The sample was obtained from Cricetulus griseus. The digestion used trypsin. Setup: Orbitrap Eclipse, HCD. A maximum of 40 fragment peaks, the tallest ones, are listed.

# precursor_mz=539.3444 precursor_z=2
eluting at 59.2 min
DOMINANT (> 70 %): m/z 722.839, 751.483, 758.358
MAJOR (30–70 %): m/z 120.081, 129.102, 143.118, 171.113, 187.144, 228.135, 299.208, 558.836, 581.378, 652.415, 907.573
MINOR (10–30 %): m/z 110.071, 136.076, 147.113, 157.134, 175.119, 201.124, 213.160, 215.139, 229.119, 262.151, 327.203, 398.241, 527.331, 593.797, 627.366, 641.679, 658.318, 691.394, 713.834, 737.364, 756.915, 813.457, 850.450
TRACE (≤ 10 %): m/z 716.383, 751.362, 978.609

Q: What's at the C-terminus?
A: Arginine, i.e. R.

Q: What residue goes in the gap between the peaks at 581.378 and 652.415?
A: Spacing 71.037 -> alanine (A), residue mass 71.037.

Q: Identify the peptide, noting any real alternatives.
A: VAGVVAPVLPR (very high, 99%)

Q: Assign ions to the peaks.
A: {"751.483": "y7", "581.378": "y5", "652.415": "y6", "143.118": "a2", "228.135": "b3", "171.113": "b2", "299.208": "a4", "907.573": "y9", "327.203": "b4", "175.119": "y1", "978.609": "y10"}